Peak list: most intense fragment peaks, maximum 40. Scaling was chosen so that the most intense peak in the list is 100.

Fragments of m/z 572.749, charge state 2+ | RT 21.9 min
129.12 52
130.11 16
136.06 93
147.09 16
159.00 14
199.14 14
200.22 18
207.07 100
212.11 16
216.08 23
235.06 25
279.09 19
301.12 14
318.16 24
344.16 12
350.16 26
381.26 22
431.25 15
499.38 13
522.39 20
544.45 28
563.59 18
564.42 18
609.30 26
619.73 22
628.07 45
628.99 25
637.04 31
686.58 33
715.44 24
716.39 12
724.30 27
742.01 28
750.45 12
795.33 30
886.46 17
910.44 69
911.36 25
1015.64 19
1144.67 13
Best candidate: AYDADSGFNGK
Posterior probability: 0.99
Alternatives: none
Elemental formula: C49H69N13O19 | Backbone bonds with an ion: 7 of 10 | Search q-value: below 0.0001 | From protein: Protocadherin Fat 3 (Fat3, Q8BNA6) | Precursor neutral mass: 1143.483 Da | Residues whose order the peaks leave open: A1-Y2, G7-F8, N9-G10
Peak labels:
y1	147.09
y3	318.16
y5	522.39
y6	609.30
y7	724.30
y8	795.33
y9	910.44
b2	235.06
b3	350.16
y1-H2O	129.12
y3-NH3	301.12
a2	207.07
precursor-H2O 2+	563.59
immonium Y	136.06
y9 13C	911.36

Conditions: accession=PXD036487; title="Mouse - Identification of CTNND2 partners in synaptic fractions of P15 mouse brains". Organism: Mus musculus. Sample conditions: strain: Swiss; material: brain synaptic membrane fraction; time: postnatal day 15. The digestion used trypsin. Measured on Orbitrap Fusion (HCD). MS2 resolution: low (0.5 m/z tolerance).